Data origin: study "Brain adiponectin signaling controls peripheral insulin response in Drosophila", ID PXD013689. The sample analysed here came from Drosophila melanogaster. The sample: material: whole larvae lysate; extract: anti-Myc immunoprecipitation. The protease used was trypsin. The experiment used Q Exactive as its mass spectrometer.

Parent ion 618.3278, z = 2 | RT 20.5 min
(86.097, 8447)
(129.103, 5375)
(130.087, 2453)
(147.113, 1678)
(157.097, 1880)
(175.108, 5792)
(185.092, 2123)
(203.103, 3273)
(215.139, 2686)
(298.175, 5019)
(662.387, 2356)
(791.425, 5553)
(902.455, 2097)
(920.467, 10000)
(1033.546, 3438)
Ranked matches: {"TTIEETSAQKK": 0.99}
PTMs: none; Calculated monoisotopic mass: 1234.6405 Da; Bonds covered: 5 of 10; Protein match: rRNA biogenesis protein RRP5 (Rrp5, Q9VC94)
Fragment assignments:
(86.097, 8447) <imm. L/I>
(129.103, 5375) <y1-H2O>
(130.087, 2453) <y1-NH3>
(147.113, 1678) <y1>
(157.097, 1880) <?>
(175.108, 5792) <a2>
(185.092, 2123) <b2-H2O>
(203.103, 3273) <b2>
(215.139, 2686) <internal TI>
(298.175, 5019) <b3-H2O>
(662.387, 2356) <y6>
(791.425, 5553) <y7>
(902.455, 2097) <y8-H2O>
(920.467, 10000) <y8>
(1033.546, 3438) <y9>